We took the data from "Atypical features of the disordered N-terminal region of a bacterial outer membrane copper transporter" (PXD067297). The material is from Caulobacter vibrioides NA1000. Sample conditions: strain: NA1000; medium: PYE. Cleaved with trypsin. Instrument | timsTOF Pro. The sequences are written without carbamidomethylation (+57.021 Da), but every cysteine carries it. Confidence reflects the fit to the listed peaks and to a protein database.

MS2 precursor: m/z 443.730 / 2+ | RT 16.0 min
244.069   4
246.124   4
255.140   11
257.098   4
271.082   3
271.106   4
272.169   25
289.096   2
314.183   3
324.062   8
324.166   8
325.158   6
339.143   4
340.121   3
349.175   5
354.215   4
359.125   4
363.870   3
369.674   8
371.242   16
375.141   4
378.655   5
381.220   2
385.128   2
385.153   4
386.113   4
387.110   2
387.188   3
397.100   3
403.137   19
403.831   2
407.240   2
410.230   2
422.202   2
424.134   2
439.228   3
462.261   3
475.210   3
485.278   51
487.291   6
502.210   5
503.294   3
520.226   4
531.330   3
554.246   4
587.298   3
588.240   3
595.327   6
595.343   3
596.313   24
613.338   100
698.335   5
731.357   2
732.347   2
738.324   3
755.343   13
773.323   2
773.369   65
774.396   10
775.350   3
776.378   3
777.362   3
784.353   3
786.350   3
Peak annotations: 272.169 is y2 +PR, 371.242 is y3 +V, 485.278 is y4 +N, 613.338 is y5 +Q, 773.369 is y6 +C, 387.188 is y6++, 255.140 is y2-NH3, 354.215 is y3-NH3, 596.313 is y5-NH3, 385.153 is b3-NH3, 246.124 is a2, 289.096 is internal CQ, 403.137 is internal CQN, 439.228 is internal QNVP
Putative IDs:
  ICQNVPR - 99%
Molecular formula: C36H63N13O11S; Taxon: Caulobacter vibrioides; Neutral mass: 885.445 Da; Peptide ends: one end was not made by the enzyme